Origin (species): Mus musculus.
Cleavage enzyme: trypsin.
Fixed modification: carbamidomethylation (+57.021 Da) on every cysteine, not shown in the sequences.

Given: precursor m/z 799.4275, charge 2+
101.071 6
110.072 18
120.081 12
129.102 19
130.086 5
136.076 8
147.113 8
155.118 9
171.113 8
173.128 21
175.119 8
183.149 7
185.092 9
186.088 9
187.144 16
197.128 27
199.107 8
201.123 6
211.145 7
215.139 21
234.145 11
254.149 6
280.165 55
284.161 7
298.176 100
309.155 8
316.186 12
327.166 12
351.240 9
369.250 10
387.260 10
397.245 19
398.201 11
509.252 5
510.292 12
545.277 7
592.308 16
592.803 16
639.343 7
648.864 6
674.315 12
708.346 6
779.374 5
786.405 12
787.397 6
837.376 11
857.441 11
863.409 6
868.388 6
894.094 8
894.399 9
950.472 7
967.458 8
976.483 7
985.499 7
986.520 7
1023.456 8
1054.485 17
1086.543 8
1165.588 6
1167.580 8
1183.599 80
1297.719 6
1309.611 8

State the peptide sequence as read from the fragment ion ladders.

The precursor appears at m/z 799.4275 with charge 2+; its neutral mass is 1596.840 Da.

y series, read from the C-terminus, starting from water plus a proton (19.018):
y1 147.113: +128.095 = K
y2 234.145: +87.032 = S
y4 510.292: +276.147 = possibly L/I + Y (order not shown)
y5 639.343: +129.051 = E
y6 786.405: +147.062 = F
y7 857.441: +71.036 = A
y8 985.499: +128.058 = Q
y9 1086.543: +101.044 = T
y10 1183.599: +97.056 = P
Gap from the last y ion to MH+: 414.25 = residues left unassigned

Beginning at a proton (1.007), read the b ions from the N-terminus:
b2 215.139: +214.132 = possibly L/I + T (order not shown)
b3 316.186: +101.047 = T

b 316.186 plus y 1183.599 differs from the neutral mass plus two protons by 99.07 = V

Combined: {214.132}TVPTQAFE{276.147}SK. These steps give only the mass of each gap.

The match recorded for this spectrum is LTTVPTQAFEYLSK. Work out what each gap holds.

LT accounts for the 214.132 gap (calc. 214.132).
YL accounts for the 276.147 gap (calc. 276.147).
Its calculated mass is 1596.840 Da, and the precursor gives 1596.840.

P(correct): 99%
Interpreted peaks: imm(Q) 101.07, imm(F) 120.08, y(1)-18 129.10, y(1)-17 130.09, imm(Y) 136.08, y(1) 147.11, internal PT-28 171.11, internal TV-28 173.13, a(2) 187.14, b(2)-18 197.13, internal PT 199.11, internal TV 201.12, b(2) 215.14, y(2) 234.15, b(3)-18 298.18, internal PTQ-18 309.16, b(3) 316.19, internal PTQ 327.17, b(4)-18 397.25, internal PTQA 398.20, y(4) 510.29, y(10)^2 592.31, y(5) 639.34, internal PTQAFE 674.32, y(6) 786.41, y(7) 857.44, y(8) 985.50, y(9) 1086.54, y(10)-18 1165.59, y(10) 1183.60